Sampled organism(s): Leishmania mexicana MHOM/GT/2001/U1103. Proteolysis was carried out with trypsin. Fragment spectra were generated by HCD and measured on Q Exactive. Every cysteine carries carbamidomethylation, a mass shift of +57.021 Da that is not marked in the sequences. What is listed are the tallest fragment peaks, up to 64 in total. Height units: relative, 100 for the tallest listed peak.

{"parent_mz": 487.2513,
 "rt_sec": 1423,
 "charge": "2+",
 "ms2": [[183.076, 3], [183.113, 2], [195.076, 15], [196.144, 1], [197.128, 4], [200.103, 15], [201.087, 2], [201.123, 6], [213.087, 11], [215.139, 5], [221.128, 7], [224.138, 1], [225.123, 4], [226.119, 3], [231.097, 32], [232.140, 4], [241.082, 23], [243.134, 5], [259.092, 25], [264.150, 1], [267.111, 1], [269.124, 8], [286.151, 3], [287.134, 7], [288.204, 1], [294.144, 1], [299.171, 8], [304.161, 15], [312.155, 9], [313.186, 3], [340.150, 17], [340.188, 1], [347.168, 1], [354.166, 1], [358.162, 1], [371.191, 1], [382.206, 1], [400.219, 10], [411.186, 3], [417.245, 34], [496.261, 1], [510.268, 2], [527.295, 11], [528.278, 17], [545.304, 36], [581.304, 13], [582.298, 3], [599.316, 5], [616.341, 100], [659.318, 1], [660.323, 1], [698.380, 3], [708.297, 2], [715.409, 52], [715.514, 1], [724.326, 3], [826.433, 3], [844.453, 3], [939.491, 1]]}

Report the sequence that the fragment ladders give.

Precursor record: m/z 487.2513 | charge 2+ | neutral mass 972.488 Da.

From the C-terminus, the y series, with water plus one proton (19.018) as its origin:
y2 304.161: +285.143 = a mass that would fit E + R, or V + W
y3 417.245: +113.084 = L/I
y4 545.304: +128.059 = Q
y5 616.341: +71.037 = A
y6 715.409: +99.068 = V
y7 844.453: +129.044 = E
Last y ion to whole peptide (MH+): 129.04 = E

From a start of one proton (1.007), the b ions read from the N-terminal end:
b2 259.092: +258.085 = maybe E + E
b3 358.162: +99.070 = V

Putting the steps together: EEVAQL<gap 285.143>. This is not a full sequence. Read L as L or I.

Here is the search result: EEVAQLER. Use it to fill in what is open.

- ER: calculated 285.144, observed 285.143
Its calculated mass is 972.488 Da, and the precursor gives 972.488.

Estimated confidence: 99%
Fragment matches: 200.10 (internal AQ); 215.14 (internal LE-CO); 225.12 (internal LE-H2O); 231.10 (a2); 241.08 (b2-H2O); 243.13 (internal LE); 259.09 (b2); 264.15 (y4-H2O²⁺); 286.15 (y2-H2O); 287.13 (y2-NH3); 299.17 (internal VAQ); 304.16 (y2); 313.19 (internal AQL); 340.15 (b3-H2O); 358.16 (b3); 371.19 (internal QLE); 400.22 (y3-NH3); 411.19 (b4-H2O); 417.25 (y3); 527.30 (y4-H2O); 528.28 (y4-NH3); 545.30 (y4); 599.32 (y5-NH3); 616.34 (y5); 698.38 (y6-NH3); 715.41 (y6); 844.45 (y7)